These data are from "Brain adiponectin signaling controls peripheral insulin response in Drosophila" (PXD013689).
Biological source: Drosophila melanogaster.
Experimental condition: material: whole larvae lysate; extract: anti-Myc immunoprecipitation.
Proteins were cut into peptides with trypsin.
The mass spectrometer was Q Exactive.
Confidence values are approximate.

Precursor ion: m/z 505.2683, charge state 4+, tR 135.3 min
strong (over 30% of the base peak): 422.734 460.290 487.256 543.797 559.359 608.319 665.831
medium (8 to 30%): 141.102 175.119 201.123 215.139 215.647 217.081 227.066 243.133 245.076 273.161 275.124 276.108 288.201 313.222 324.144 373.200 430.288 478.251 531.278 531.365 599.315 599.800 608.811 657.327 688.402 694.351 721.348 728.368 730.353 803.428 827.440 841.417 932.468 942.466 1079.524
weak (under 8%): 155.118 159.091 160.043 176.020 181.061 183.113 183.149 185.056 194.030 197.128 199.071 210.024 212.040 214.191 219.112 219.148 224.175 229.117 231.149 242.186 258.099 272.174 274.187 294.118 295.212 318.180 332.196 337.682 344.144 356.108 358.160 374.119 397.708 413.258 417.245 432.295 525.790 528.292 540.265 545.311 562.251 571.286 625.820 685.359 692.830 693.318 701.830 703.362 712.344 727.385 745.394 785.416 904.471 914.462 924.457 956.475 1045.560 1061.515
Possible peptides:
1) KLAFVEDELEVAEDRVR (99%)
PTMs: none
Formula: C88H144N24O30
Precursor error: -1.9 ppm
Explained intensity: 74%
Cleavages seen: 15 of 16
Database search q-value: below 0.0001
Source protein: Tropomyosin-2 (Tm2, P09491)
Location: 168-184
Protein's organism: Drosophila melanogaster
Fragment ions: y1 at 175.119; y2 at 274.187; y3 at 430.288; y3++ at 215.647; y4 at 545.311; y4++ at 273.161; y5++ at 337.682; y6 at 745.394; y6++ at 373.200; y7++ at 422.734; y8++ at 487.256; y9++ at 543.797; y10++ at 608.319; y11++ at 665.831; y12++ at 730.353; b2 at 242.186; b3 at 313.222; b4 at 460.290; b5 at 559.359; b6 at 688.402; b7 at 803.428; b8 at 932.468; b9 at 1045.560; y3-NH3 at 413.258; y4-NH3 at 528.292; y5-NH3 at 657.327; y6-H2O at 727.385; y6-NH3 at 728.368; y7-NH3 at 827.440; y8-NH3 at 956.475; y8-H2O++ at 478.251; y10-H2O++ at 599.315; y10-NH3++ at 599.800; y12-H2O++ at 721.348; b2-H2O at 224.175; b3-H2O at 295.212; b7-H2O at 785.416; b8-H2O at 914.462; a2 at 214.191; a4 at 432.295; a5 at 531.365; a8 at 904.471; internal VE-CO at 201.123; internal EL-CO at 215.139; internal ED-CO at 217.081; internal AF at 219.112; internal ED-H2O at 227.066; internal VE at 229.117; internal EL at 243.133; internal ED at 245.076; internal AFV at 318.180; internal LAF at 332.196; internal VED at 344.144; internal EDE-H2O at 356.108; internal DEL at 358.160; internal EDE at 374.119